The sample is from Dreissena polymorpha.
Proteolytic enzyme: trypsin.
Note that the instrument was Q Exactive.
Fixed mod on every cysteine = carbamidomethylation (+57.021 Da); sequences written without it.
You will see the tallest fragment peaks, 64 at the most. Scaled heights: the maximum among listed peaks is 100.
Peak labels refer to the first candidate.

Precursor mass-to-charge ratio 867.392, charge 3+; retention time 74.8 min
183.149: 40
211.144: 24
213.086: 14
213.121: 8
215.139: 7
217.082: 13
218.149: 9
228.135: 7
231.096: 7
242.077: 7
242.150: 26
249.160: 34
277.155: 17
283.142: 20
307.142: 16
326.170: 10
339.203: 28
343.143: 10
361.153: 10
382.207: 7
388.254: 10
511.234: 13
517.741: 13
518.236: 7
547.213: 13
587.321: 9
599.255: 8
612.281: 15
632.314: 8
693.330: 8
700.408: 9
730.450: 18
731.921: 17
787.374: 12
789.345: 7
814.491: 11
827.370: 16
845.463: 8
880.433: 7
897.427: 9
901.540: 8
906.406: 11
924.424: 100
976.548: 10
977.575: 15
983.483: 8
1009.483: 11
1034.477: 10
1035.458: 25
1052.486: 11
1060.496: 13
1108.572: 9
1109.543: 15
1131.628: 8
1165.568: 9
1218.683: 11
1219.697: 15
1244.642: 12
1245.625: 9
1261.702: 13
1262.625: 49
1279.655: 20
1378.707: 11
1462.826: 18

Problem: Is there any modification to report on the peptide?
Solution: None to report.

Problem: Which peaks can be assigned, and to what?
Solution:
307.142: y2 +CK
511.234: y4 +GF
612.281: y5 +T
827.370: y7 +SQ
924.424: y8 +P
1052.486: y9 +Q
1165.568: y10 +I
1262.625: y11 +P
906.406: y16^2
361.153: b3 +CTV
547.213: b5 +AD
789.345: b7 +LE
1034.477: y9-H2O
1035.458: y9-NH3
517.741: y9-H2O^2
518.236: y9-NH3^2
897.427: y16-H2O^2
343.143: b3-H2O
339.203: int. PIQ

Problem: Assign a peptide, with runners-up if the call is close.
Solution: CTVADLESEEGFPIQPSQTGFCK (0.99)

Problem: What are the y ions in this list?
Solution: y2, y4, y5, y7, y8, y9, y10, y11 and y16.

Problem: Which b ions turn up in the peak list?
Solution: b3, b5 and b7.